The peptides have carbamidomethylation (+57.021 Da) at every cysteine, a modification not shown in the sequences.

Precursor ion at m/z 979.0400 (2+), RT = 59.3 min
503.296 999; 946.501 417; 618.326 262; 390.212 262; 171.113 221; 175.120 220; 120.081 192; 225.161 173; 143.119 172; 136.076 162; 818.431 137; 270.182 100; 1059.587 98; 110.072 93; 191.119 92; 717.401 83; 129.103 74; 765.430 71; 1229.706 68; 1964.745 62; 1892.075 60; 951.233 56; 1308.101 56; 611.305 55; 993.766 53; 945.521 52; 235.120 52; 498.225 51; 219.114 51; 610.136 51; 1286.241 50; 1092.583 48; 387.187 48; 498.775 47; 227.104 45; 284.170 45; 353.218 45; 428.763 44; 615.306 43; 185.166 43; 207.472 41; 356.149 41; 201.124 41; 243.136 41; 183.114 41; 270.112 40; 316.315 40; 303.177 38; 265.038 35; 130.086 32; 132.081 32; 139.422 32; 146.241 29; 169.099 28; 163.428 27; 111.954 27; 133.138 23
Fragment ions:
143.119,a2
171.113,b2
175.120,y1
183.114,int TV-H2O
201.124,int TV
270.182,b3
303.177,y2
387.187,int ATVN[Deamidated]
390.212,y3
503.296,y4
618.326,y5
717.401,y6
818.431,y7
946.501,y9
1059.587,y10
1229.706,y12
What it could be:
1) VAVIDTEGLLGATVN[Deamidated]LSQR | 99%
Error: +6.5 ppm
Intensity explained: 58%
Backbone bonds with an ion: 12 of 18
Protein: Zinc finger FYVE domain-containing protein 1 (ZFYVE1, Q9HBF4)
Protein's organism: Homo sapiens
Order not fixed by the main ion series: V1-A2, I4-E7, G8-L9, G11-A12

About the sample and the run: The sample is from Homo sapiens. Protease: trypsin. The fragments were produced by HCD.